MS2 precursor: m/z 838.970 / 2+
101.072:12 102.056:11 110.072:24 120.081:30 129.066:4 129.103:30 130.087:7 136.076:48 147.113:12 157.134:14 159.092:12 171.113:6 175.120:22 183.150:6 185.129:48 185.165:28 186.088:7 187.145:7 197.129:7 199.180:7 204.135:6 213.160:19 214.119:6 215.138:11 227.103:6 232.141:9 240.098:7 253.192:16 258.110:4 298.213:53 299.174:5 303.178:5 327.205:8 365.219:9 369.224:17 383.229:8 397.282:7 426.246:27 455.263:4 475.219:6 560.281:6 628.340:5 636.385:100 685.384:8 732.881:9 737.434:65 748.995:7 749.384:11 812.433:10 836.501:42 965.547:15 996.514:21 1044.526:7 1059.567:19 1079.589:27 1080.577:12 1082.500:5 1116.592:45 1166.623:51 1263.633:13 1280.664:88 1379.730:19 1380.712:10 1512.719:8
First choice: LAIVNSNEVTPLGPPR, 0.99
PTMs: none; Chemical formula: C74H125N21O23; Calculated mass: 1675.9257 Da; Cleavages seen: 12 of 15; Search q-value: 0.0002; From protein: Intraflagellar transport protein 140 (Tb10.61.2260, Q388F5); Position in protein: 623-638; Species: Trypanosoma brucei; Measured neutral mass: 1675.925 Da
Peak annotations:
101.072 12 none
102.056 11 Imm-E
110.072 24 none
120.081 30 none
129.066 4 none
129.103 30 none
130.087 7 none
136.076 48 none
147.113 12 none
157.134 14 a2
159.092 12 none
171.113 6 int. LG
175.120 22 y1
183.150 6 none
185.129 48 b2
185.165 28 int. IV-CO
186.088 7 none
187.145 7 none
197.129 7 none
199.180 7 none
204.135 6 none
213.160 19 int. IV
214.119 6 int. VN
215.138 11 none
227.103 6 none
232.141 9 none
240.098 7 none
253.192 16 none
258.110 4 none
298.213 53 b3
299.174 5 none
303.178 5 none
327.205 8 int. IVN
365.219 9 int. PLGP
369.224 17 y3
383.229 8 none
397.282 7 b4
426.246 27 y4
455.263 4 none
475.219 6 none
560.281 6 none
628.340 5 none
636.385 100 y6
685.384 8 none
732.881 9 none
737.434 65 y7
748.995 7 none
749.384 11 none
812.433 10 none
836.501 42 y8
965.547 15 y9
996.514 21 none
1044.526 7 none
1059.567 19 none
1079.589 27 y10
1080.577 12 none
1082.500 5 none
1116.592 45 none
1166.623 51 y11
1263.633 13 y12-NH3
1280.664 88 y12
1379.730 19 y13
1380.712 10 none
1512.719 8 none

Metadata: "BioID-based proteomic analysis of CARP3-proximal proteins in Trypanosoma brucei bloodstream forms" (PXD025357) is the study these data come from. Sample: Trypanosoma brucei. BioID streptavidin enrichment; short SDS-PAGE single band, reduction, alkylation, in-gel trypsin digest; nanoLC C18 108 min gradient on Q Exactive, positive mode, top-12 data-dependent HCD. Digestion enzyme: trypsin. Acquisition instrument: Q Exactive. Charge deconvolution was applied to those fragments whose charge was readable.